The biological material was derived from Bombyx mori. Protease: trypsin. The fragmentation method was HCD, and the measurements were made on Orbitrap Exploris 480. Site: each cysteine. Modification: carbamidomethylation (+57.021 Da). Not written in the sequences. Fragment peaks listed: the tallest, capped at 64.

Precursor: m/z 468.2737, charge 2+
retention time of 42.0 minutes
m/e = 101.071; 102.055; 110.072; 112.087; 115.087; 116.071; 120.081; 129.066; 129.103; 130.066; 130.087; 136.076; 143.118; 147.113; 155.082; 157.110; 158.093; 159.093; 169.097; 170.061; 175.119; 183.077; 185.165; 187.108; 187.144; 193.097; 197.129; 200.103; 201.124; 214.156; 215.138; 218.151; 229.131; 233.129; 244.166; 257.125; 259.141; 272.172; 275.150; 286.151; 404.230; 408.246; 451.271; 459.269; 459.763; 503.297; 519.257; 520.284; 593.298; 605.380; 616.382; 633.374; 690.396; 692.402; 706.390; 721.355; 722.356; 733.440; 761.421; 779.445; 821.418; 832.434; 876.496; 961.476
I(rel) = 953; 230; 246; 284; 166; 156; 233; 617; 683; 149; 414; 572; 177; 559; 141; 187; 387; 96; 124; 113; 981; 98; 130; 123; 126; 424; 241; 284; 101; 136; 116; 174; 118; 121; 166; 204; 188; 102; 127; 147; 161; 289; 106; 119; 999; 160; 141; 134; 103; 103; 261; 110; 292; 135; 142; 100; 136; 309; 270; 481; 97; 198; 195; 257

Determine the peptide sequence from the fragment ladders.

A precursor at m/z 468.2737 with charge 2+ means a neutral mass of 934.533 Da.

Series: y; read from: C-terminus; start: water plus a proton (19.018):
y1 175.119: +156.101 = R
y? 503.297: +328.178 = residues left unassigned
y? 616.382: +113.085 = L/I
y? 779.445: +163.063 = Y
Remainder from the last y ion to MH+: 156.10 = R

The b series is read from the N-terminus and starts from a proton (1.007):
b? 520.284: +519.277 = residues left unassigned
b? 633.374: +113.090 = L/I
b? 690.396: +57.022 = G
b? 761.421: +71.025 = A
Remainder from the last b ion to MH+ minus water: 156.11 = R

From b 520.284, y 503.297 and the neutral mass: 87.03 = S

Answer: the peptide is RYLSLGAR, with calculated mass 934.535 Da. The mass differences alone cannot distinguish L from I.

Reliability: 99%
Explained peaks:
  112.09 imm R-NH3
  136.08 imm Y
  157.11 y1-H2O
  158.09 y1-NH3
  175.12 y1
  229.13 y2-NH3
  286.15 y3-NH3
  459.27 precursor-H2O++
  459.76 precursor-NH3++
  503.30 y5
  520.28 b4
  605.38 a5
  616.38 y6
  633.37 b5
  690.40 b6
  733.44 a7
  761.42 b7
  779.45 y7
Probable second peptide in the scan: AGAQIEANKDWAK (3+, m/z 467.91): b2 129.07, y1 147.11, b3 200.10, y2 218.15, y3 404.23, y4 519.26, y7 832.43, y8 961.48